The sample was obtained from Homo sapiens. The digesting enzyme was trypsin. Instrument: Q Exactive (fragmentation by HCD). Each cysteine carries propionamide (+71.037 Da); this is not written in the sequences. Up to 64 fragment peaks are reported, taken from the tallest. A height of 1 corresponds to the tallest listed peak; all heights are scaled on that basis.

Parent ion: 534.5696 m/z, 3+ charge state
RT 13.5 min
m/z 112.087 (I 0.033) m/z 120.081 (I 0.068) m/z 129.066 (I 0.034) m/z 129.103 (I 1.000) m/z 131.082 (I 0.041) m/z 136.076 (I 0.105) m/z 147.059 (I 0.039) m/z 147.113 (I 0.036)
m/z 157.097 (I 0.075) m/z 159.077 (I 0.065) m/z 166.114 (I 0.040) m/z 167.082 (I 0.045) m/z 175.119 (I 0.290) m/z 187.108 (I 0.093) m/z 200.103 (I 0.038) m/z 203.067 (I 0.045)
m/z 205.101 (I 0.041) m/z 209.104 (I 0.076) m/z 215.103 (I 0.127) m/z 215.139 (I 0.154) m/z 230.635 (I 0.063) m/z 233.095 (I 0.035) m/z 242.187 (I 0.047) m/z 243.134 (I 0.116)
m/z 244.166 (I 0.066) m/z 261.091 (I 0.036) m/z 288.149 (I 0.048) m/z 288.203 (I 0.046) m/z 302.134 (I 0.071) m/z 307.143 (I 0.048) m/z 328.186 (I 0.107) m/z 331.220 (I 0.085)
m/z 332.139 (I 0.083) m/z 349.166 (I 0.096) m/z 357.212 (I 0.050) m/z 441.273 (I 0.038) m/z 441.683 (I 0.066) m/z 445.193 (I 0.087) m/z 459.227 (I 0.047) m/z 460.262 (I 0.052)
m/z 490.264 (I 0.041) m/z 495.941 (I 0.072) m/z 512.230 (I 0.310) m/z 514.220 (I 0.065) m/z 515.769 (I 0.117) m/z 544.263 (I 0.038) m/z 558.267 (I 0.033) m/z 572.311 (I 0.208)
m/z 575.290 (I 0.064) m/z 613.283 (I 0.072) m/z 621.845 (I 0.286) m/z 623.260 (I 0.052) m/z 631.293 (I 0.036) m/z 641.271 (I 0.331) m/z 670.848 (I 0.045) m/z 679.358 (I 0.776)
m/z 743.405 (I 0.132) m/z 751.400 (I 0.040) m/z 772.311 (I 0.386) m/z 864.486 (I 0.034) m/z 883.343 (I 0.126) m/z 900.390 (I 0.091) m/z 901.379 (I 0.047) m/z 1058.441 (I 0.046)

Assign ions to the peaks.
y1 +R 175.119, y2 +C 349.166, y3 +Y 512.230, y4 +E 641.271, y5 +M 772.311, y8 +SAQ 1058.441, b2 +LE 243.134, b4 +SD 445.193, b5 +V 544.263, b6 +S 631.293, y2-NH3 332.139, y4-H2O 623.260, y6-NH3 883.343, y6-H2O++ 441.683, b6-H2O 613.283, a2 215.139, internal SDV 302.134, immonium R-NH3 112.087, immonium Y 136.076

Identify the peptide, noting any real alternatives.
{"LESDVSAQMEYCR": "confident"}